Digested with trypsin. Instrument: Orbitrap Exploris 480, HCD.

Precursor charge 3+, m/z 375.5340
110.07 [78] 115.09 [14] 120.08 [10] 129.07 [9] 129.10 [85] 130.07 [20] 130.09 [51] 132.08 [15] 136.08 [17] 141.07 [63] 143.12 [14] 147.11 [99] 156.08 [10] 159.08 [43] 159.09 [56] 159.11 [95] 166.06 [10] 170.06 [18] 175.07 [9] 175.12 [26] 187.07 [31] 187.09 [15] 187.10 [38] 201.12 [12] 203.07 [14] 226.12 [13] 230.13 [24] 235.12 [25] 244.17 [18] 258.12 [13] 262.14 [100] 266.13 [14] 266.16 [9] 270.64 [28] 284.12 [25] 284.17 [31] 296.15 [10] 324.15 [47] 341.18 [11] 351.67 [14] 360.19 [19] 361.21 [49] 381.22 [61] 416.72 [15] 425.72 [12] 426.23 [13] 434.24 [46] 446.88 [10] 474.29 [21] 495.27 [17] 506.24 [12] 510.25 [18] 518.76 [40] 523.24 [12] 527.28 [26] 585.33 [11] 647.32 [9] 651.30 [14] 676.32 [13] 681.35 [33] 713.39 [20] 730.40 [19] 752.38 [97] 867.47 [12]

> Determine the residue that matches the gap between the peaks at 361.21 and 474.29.
The match is leucine or isoleucine (L/I): gap 113.08, residue mass 113.08.

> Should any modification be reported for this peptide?
Nope.

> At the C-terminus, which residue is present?
Lysine, K.

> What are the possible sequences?
AWHQQLVDK
Estimated confidence: very strong, 99%

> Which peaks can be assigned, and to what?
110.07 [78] [imm H] 115.09 [14] [?] 120.08 [10] [?] 129.07 [9] [?] 129.10 [85] [y1-H2O] 130.07 [20] [?] 130.09 [51] [y1-NH3] 132.08 [15] [?] 136.08 [17] [?] 141.07 [63] [?] 143.12 [14] [?] 147.11 [99] [y1] 156.08 [10] [?] 159.08 [43] [?] 159.09 [56] [imm W] 159.11 [95] [?] 166.06 [10] [?] 170.06 [18] [?] 175.07 [9] [?] 175.12 [26] [?] 187.07 [31] [?] 187.09 [15] [?] 187.10 [38] [?] 201.12 [12] [?] 203.07 [14] [?] 226.12 [13] [?] 230.13 [24] [a2] 235.12 [25] [?] 244.17 [18] [?] 258.12 [13] [b2] 262.14 [100] [y2] 266.13 [14] [?] 266.16 [9] [?] 270.64 [28] [?] 284.12 [25] [?] 284.17 [31] [?] 296.15 [10] [?] 324.15 [47] [?] 341.18 [11] [?] 351.67 [14] [?] 360.19 [19] [?] 361.21 [49] [y3] 381.22 [61] [?] 416.72 [15] [?] 425.72 [12] [y7-NH3^2+] 426.23 [13] [?] 434.24 [46] [y7^2+] 446.88 [10] [?] 474.29 [21] [y4] 495.27 [17] [?] 506.24 [12] [?] 510.25 [18] [?] 518.76 [40] [y8-NH3^2+] 523.24 [12] [b4] 527.28 [26] [y8^2+] 585.33 [11] [y5-NH3] 647.32 [9] [?] 651.30 [14] [b5] 676.32 [13] [?] 681.35 [33] [?] 713.39 [20] [y6-NH3] 730.40 [19] [?] 752.38 [97] [?] 867.47 [12] [y7]

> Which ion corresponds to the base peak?
The ion y2 accounts for m/z 262.14: the last 2 residues (DK), charge 1+.